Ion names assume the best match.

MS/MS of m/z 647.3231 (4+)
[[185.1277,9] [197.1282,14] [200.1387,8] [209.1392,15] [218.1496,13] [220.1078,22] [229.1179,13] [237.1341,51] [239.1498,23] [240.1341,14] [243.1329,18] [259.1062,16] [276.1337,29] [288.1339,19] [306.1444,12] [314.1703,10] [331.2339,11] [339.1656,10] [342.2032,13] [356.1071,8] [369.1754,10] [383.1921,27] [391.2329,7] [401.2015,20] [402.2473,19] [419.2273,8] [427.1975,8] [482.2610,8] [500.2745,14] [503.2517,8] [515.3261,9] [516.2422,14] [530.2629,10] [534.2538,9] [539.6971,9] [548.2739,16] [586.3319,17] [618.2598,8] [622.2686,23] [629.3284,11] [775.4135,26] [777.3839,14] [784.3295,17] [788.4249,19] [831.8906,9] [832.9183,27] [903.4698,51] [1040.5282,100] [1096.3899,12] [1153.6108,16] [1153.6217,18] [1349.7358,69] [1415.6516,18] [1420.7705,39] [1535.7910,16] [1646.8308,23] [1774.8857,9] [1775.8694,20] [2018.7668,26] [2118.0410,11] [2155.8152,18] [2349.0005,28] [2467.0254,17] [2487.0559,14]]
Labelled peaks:
402.2473: y4
515.3261: y5 +I
775.4135: y7 +EM
903.4698: y8 +Q
1040.5282: y9 +H
1153.6108: y10 +I
1349.7358: y12 +PV
1420.7705: y13 +A
1535.7910: y14 +D
2118.0410: y19
777.3839: y21³⁺ +PD
239.1498: b2-H2O
240.1341: b2-NH3
1415.6516: b13-H2O
369.1754: internal-PDGV
383.1921: internal-DAPV
516.2422: internal-PDGVF
Likeliest peptide: QKPDGVFQEDAPVIHQEMIGGLR with a sodium ion in place of a proton (+21.982 Da); the site is not settled
Match confidence: 90%
From protein: Complement C3 (C3, P01024)
Residues: 1112-1134
Species: Homo sapiens
Neutral mass: 2585.263 Da

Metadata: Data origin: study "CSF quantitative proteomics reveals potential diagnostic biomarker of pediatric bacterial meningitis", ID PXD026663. Species: Homo sapiens. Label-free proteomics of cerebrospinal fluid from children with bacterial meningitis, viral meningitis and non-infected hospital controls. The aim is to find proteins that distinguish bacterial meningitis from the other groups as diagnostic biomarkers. The sample: material: cerebrospinal fluid. Digestion protease: trypsin. Analysis was carried out on Q Exactive. Processing: isotope clusters collapsed and converted to charge 1; other peaks left as measured.